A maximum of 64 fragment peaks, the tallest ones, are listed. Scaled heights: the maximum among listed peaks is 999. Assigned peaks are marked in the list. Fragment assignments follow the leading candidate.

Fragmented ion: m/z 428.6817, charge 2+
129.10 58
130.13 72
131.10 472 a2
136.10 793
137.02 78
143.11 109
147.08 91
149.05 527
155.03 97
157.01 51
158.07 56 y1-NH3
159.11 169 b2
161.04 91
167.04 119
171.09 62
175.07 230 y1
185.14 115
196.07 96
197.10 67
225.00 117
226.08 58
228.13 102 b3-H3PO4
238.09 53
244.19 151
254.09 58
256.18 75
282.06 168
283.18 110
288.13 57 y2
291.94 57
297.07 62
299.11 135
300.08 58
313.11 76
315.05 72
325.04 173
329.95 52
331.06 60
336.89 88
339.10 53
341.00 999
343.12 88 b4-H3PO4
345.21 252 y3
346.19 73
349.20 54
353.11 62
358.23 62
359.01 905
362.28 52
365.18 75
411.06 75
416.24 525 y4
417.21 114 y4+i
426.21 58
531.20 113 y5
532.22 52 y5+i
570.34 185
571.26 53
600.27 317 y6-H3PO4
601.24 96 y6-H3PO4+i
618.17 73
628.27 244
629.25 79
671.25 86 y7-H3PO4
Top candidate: SAS[Phospho]DAGIR - 0.70; S[Phospho]ASDAGIR - 0.30
Localization is not certain.
Measured neutral mass: 855.349 Da

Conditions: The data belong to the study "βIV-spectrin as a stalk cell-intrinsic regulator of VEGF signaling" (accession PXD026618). This one is from Mus musculus. Instrument used: Orbitrap Fusion Lumos. Expect fragment mass errors of up to 0.5 m/z.